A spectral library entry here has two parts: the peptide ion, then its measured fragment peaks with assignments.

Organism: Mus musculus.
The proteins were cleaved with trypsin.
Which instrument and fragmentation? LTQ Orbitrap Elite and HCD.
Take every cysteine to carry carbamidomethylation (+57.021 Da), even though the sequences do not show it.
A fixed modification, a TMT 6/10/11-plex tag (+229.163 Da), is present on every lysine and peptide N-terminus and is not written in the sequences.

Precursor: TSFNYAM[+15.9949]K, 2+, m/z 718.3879
110.071 10.7
175.120 14.8
175.156 11.6
178.200 20.9
178.220 79.9
184.171 8.4
188.159 11.2
195.498 8.0
198.608 7.9
202.107 32.8
228.559 8.5
230.170 100.0 <cleaved tag>
248.180 11.1
273.210 10.1
289.107 9.0
331.216 15.6 <b1>
362.208 8.7
376.275 29.0 <y1>
390.257 8.6 <a2>
418.251 12.7 <b2>
419.659 8.1
459.316 12.6 <y2-CH4SO>
530.345 15.8
537.320 9.6 <a3>
565.323 10.4 <b3>
651.369 12.9 <a4>
679.361 18.3 <b4>
686.396 36.1
693.415 10.3 <y4-CH4SO>
789.789 8.4
814.431 25.4 <a5>
842.427 11.5 <b5>
871.351 8.4
913.460 12.4 <b6>
1096.417 8.7
1098.052 8.1
1151.051 8.2
1214.652 13.6
1215.633 15.6
1262.547 8.9
Confidence: confident